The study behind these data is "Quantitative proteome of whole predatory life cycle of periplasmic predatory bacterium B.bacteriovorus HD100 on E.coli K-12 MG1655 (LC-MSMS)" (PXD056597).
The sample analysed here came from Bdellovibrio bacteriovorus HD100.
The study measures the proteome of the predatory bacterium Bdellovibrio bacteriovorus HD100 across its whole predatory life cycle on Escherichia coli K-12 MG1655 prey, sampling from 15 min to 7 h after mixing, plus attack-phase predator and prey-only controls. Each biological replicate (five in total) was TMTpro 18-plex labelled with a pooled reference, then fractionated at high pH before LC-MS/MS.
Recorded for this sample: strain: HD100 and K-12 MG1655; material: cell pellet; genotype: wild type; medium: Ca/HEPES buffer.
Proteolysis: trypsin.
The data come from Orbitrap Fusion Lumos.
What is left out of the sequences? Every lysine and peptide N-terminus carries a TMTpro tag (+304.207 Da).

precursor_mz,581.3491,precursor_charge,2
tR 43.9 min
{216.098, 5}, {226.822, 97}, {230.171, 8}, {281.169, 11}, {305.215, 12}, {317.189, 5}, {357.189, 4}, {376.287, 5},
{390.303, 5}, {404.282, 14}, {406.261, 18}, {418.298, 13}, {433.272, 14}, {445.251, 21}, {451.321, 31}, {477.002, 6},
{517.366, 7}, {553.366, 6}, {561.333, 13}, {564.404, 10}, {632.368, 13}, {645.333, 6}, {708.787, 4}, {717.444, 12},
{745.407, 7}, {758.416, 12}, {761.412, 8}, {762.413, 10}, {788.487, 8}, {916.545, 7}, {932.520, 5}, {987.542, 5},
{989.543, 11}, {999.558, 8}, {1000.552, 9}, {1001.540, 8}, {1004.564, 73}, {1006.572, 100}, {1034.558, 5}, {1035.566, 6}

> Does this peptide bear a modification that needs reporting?
No, none.

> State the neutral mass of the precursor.
Applying (m/z − 1.00728) × 2 yields 1160.684 Da.

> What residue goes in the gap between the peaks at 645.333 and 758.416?
The gap amounts to 113.083; the matching residue is leucine or isoleucine (L/I) at residue mass 113.084.

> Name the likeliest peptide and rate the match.
  VIAEAQAR 98%

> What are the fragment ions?
ion	m/z
cleaved tag	305.215
y3-NH3	357.189
a1	376.287
b1	404.282
y4	445.251
b2	517.366
y6	645.333
b4	717.444
y7	758.416
b5	788.487
b6	916.545

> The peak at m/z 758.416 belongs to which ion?
That peak, m/z 758.416, is y7: the last 7 residues (IAEAQAR), charge 1+.

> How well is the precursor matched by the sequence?
The expected m/z is 581.3492, making the error -0.1 ppm.

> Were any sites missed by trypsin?
No.

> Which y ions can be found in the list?
y4, y6 and y7.